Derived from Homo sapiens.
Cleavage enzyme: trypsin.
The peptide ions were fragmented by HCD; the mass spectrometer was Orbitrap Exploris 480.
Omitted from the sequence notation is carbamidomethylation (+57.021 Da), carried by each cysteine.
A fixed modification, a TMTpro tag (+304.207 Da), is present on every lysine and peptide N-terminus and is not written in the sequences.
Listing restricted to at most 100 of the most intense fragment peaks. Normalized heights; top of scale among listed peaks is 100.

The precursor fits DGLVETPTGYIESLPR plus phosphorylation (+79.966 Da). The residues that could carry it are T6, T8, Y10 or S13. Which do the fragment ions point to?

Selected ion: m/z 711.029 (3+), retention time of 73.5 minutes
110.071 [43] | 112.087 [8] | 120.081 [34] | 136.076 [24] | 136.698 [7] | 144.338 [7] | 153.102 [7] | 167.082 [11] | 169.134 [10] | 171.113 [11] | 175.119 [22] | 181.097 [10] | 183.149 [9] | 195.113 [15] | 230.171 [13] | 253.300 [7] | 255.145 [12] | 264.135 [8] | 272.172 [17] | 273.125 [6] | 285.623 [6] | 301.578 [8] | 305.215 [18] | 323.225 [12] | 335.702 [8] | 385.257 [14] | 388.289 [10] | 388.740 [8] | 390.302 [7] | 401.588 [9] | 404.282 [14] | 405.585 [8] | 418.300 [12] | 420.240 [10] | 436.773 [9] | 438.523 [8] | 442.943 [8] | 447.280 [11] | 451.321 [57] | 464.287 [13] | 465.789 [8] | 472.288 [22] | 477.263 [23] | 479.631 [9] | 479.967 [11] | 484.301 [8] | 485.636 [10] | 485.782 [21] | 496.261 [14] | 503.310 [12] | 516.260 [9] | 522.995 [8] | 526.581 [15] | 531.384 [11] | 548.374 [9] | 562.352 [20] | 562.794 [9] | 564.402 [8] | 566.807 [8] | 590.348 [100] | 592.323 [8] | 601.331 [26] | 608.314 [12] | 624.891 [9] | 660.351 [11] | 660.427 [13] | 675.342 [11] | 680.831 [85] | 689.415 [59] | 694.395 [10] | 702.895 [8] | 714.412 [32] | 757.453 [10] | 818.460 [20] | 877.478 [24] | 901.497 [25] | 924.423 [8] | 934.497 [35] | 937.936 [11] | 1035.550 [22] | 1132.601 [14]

T6 accounts for y10^2 at 566.807, y9 at 1035.550 and y10 at 1132.601, which T8 cannot do. T6 accounts for y7 at 877.478, y8 at 934.497 and y9 at 1035.550, which Y10 cannot do. T6 fits y5 at 601.331, y6 at 714.412 and y8 at 934.497; the alternative, S13, fails to. The modification resides on T6; written in full, DGLVET[Phospho]PTGYIESLPR.

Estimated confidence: secure
Fragment assignments: 112.087 is R-NH3 immonium, 136.076 is Y immonium, 171.113 is int GL, 175.119 is y1, 255.145 is y2-NH3, 272.172 is y2, 305.215 is cleaved tag, 385.257 is y3, 420.240 is b1, 472.288 is y4, 477.263 is b2, 562.352 is a3, 566.807 is y10^2, 590.348 is b3, 601.331 is y5, 689.415 is b4, 714.412 is y6, 818.460 is b5, 877.478 is y7, 901.497 is b6-H3PO4, 934.497 is y8, 1035.550 is y9, 1132.601 is y10